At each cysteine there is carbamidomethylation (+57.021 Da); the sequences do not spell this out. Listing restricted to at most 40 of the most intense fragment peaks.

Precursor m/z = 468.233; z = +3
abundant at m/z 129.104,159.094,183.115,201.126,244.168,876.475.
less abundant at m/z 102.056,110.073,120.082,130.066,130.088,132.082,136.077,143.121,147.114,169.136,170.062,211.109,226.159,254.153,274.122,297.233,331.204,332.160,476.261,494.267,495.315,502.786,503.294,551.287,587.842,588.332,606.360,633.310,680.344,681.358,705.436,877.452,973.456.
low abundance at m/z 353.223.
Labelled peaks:
147.114 → y1 +K
973.456 → y8
551.287 → y9++ +K
129.104 → y1-H2O
130.088 → y1-NH3
274.122 → a2
102.056 → imm(E)
159.094 → imm(W)
Potential peptides:
  DWKPEGDEWLK | 0.75
Neutral mass: 1401.677 Da

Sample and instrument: The material is from Homo sapiens. Experimental condition: strain: HK-2; material: cells; treatment: sodium oxalate. Proteins were proteolysed with trypsin. Mass spectrometer: Q Exactive. Fragmentation method: HCD.